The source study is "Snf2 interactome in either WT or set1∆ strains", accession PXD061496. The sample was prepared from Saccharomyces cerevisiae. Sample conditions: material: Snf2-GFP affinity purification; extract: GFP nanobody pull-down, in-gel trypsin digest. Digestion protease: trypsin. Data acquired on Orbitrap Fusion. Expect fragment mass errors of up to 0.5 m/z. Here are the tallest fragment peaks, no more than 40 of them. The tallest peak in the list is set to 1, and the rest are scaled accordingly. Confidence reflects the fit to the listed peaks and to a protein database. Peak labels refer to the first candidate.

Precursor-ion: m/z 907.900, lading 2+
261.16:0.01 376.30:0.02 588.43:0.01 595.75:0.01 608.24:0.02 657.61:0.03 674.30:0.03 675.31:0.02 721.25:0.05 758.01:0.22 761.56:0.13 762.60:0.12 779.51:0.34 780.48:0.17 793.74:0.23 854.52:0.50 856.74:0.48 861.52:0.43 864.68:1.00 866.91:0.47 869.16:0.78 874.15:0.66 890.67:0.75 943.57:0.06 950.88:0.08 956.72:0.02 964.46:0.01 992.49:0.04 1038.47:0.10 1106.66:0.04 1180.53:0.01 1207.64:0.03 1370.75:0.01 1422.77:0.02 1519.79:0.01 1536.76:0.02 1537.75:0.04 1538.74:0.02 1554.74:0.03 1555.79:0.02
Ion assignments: [(261.16, "y2"), (376.30, "y3"), (943.57, "y8"), (1106.66, "y9"), (1207.64, "y10"), (758.01, "y13 2+"), (608.24, "b5"), (1554.74, "b13"), (854.52, "b7-H2O"), (992.49, "b8-NH3"), (1180.53, "b10-NH3"), (1422.77, "b12-NH3"), (1536.76, "b13-H2O"), (1537.75, "b13-NH3"), (1538.74, "b13-NH3 13C"), (1555.79, "b13 13C")]
Peptide call: [Carbamidomethyl]-QDGSYTYHSTNKDNK (prob. 25%); or QD[Carbamidomethyl]GSYTYHSTNKDNK (prob. 15%)
Same sequence; the site is what is uncertain.
Precursor neutral mass: 1813.785 Da